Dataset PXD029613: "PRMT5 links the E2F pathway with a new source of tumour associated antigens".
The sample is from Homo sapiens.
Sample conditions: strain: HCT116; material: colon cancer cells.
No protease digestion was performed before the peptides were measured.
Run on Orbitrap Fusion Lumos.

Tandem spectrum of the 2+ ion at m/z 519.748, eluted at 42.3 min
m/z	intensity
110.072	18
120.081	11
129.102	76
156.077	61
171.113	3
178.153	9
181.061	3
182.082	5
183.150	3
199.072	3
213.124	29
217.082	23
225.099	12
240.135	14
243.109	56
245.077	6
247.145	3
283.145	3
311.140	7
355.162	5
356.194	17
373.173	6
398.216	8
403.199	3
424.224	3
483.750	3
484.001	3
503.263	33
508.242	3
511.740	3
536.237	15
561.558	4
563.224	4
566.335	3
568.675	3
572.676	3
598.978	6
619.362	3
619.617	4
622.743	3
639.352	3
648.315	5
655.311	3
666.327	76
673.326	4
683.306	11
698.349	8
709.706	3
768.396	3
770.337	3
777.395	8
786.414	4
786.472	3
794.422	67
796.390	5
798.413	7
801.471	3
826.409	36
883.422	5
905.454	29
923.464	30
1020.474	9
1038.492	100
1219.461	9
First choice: DEKYFISH, 99%
Mods: none; Formula: C48H67N11O15; Monoisotopic mass: 1037.4818 Da; Explained intensity: 68%; Bond coverage: 7 of 7; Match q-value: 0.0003; Protein match: Ribonucleoside-diphosphate reductase subunit M2 B (RRM2B, Q7LG56); Position in protein: 84-91; Protein's organism: Homo sapiens; Measured neutral mass: 1037.481 Da; Residues the ladder does not order: none
Ions assigned:
mz,ion
1038.492,precursor
666.327,y5
794.422,y6
156.077,y1
243.109,y2
503.263,y4
923.464,y7
905.454,y7-H2O
217.082,a2
110.072,imm. H
356.194,y3
536.237,b4
225.099,y2-H2O
683.306,b5
120.081,imm. F
777.395,y6-NH3
311.140,int YF
245.077,b2
373.173,b3
648.315,y5-H2O
883.422,b7
355.162,b3-H2O
796.390,b6
508.242,a4
655.311,a5
283.145,int YF-CO
768.396,a6
424.224,int YFI